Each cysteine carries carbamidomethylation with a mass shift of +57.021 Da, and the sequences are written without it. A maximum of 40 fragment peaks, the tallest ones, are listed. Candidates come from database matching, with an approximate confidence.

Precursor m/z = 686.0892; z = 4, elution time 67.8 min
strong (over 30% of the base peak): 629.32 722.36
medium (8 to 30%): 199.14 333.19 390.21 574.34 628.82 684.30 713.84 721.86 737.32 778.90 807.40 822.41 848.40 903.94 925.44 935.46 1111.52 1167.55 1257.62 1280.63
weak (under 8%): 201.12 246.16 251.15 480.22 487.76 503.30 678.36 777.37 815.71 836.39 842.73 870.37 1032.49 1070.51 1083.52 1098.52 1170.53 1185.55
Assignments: y2 = 333.19; y3 = 390.21; y4 = 503.30; y5 = 574.34; y8^2 = 487.76; y11 = 1257.62; y11^2 = 629.32; y12^2 = 722.36; y13^2 = 778.90; y14^2 = 822.41; y15^2 = 903.94; y17^2 = 1032.49; y19^3 = 777.37; y21^3 = 848.40; b2 = 199.14; b6 = 678.36; b7 = 807.40; b8 = 935.46; b9 = 1098.52; b10 = 1185.55; y12-NH3^2 = 713.84; b10-H2O = 1167.55; b11-H2O = 1280.63; b19-NH3^2 = 1111.52; int. SI = 201.12; int. VNHE = 480.22; int. PADREN[Deamidated] = 684.30
Putative peptide: VVVNHEEQYSIWPADREN[Deamidated]ALGWK (confidence 98%)
Modified residues: deamidation on N18
Chemical formula: C124H181N33O38
Calculated mass: 2740.3245 Da
Share of listed intensity explained: 80%
Cleavages seen: 14 of 22
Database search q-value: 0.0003
From protein: MbtH-like domain protein (MXAN_3118, Q1D7Q2)
Position in protein: 13-35
Neutral mass: 2740.328 Da
Order not fixed by the main ion series: V3-N4, H5-E6, P13-D15, R16-N18, W22-K23

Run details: Derived from Myxococcus xanthus DK 1622. The sample: strain: DK1622 derivative. The digestion used trypsin. Note that the instrument was Q Exactive.